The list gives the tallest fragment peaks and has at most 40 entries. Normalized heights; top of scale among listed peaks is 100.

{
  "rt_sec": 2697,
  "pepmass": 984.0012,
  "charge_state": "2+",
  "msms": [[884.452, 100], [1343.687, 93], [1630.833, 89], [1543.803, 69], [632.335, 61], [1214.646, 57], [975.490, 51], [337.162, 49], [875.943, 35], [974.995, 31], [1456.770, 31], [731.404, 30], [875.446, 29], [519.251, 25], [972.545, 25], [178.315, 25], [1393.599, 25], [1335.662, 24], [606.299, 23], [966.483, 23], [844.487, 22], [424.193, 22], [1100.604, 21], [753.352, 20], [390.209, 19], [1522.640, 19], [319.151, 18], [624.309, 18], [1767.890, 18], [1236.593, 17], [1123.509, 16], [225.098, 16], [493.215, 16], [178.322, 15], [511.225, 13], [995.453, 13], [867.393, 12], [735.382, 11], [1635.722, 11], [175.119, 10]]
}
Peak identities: 175.119 = y1 +R; 390.209 = y3 +NT; 519.251 = y4 +E; 632.335 = y5 +L; 731.404 = y6 +V; 844.487 = y7 +L; 972.545 = y8 +Q; 1100.604 = y9 +Q; 1214.646 = y10 +N; 1343.687 = y11 +E; 1456.770 = y12 +I; 1543.803 = y13 +S; 1630.833 = y14 +S; 1767.890 = y15 +H; 884.452 = y15++; 337.162 = b3 +AQH; 424.193 = b4 +S; 511.225 = b5 +S; 624.309 = b6 +I; 753.352 = b7 +E; 867.393 = b8 +N; 995.453 = b9 +Q; 1123.509 = b10 +Q; 1236.593 = b11 +L; 1335.662 = b12 +V; 875.446 = y15-H2O++; 875.943 = y15-NH3++; 319.151 = b3-H2O; 493.215 = b5-H2O; 606.299 = b6-H2O; 974.995 = precursor-H2O++; 975.490 = precursor-NH3++; 225.098 = int HS
Interpretation: AQHSSIENQQLVLENTR
ID confidence: 0.99
Modified residues: none; Chemical formula: C81H135N27O30; Theoretical neutral mass: 1965.9868 Da; Error: +0.5 ppm; Matched intensity: 90%; Order not fixed by the main ion series: A1-Q2, N15-T16

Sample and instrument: Digestion enzyme: trypsin. Spectra were acquired by HCD fragmentation.